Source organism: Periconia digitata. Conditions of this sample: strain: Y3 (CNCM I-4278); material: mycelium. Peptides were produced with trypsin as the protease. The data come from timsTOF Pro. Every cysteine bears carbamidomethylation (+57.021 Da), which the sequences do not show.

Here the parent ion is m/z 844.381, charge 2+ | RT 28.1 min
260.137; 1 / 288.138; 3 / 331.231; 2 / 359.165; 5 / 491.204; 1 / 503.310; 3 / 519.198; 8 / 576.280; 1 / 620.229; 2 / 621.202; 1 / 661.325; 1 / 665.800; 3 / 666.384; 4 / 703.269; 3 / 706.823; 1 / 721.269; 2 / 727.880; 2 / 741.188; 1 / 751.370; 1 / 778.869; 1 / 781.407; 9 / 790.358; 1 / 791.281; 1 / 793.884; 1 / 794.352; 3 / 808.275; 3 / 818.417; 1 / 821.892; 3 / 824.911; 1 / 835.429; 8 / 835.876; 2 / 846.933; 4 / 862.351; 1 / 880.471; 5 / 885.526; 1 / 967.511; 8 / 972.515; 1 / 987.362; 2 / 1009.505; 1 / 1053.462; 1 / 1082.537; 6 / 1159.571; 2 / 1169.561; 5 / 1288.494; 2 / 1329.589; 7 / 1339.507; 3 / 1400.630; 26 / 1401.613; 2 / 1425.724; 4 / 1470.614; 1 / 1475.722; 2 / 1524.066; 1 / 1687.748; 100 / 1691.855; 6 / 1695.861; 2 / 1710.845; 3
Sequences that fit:
* TWACSDSVDYTAIAK	0.99
Modifications: only the fixed ones
Formula: C73H110N18O26S
Matched intensity: 73%
From protein: cysteine--tRNA ligase (PDIGIT_LOCUS7730, A0A9W4UED8)
Organism: Periconia digitata
Precursor neutral mass: 1686.747 Da
Residues the ladder does not order: T1-W2, T11-A12, A14-K15
Ion assignments:
mz,ion
260.14,a2
288.14,b2
331.23,y3
359.17,b3
491.20,a4
503.31,y5
519.20,b4
576.28,y11-H2O^2+
666.38,y6
721.27,b6
781.41,y7
835.88,p-NH3^2+
880.47,y8
967.51,y9
1082.54,y10
1169.56,y11
1329.59,y12
1339.51,b12-H2O
1400.63,y13
1470.61,b13
1687.75,p